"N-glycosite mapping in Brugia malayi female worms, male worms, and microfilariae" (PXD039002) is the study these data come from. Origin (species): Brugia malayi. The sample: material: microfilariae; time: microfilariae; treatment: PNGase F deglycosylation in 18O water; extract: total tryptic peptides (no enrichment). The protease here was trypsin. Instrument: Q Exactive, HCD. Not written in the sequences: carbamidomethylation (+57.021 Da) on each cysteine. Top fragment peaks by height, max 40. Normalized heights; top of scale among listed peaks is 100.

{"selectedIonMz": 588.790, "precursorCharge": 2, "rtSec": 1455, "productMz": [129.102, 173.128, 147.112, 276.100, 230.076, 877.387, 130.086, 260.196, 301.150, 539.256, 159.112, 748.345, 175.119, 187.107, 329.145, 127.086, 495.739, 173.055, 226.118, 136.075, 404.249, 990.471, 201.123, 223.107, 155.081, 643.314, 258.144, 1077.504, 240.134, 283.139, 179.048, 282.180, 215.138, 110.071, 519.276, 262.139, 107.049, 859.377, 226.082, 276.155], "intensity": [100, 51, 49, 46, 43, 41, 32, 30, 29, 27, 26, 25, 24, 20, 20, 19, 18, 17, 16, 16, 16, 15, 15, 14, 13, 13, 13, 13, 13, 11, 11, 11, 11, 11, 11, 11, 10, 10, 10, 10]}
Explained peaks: 147.112 y1 +K | 276.155 y2 +E | 404.249 y3 +K | 519.276 y4 +D | 748.345 y6 +ND | 877.387 y7 +E | 990.471 y8 +I | 495.739 y8(2+) | 1077.504 y9 +S | 539.256 y9(2+) | 187.107 b2 +VS | 129.102 y1-18 | 130.086 y1-17 | 258.144 y2-18 | 859.377 y7-18 | 282.180 b3-18 | 159.112 a2
Putative peptide: VSIENDDKEK - secure
PTMs: none
Cleavages seen: 8 of 9
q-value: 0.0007
Species: Brugia malayi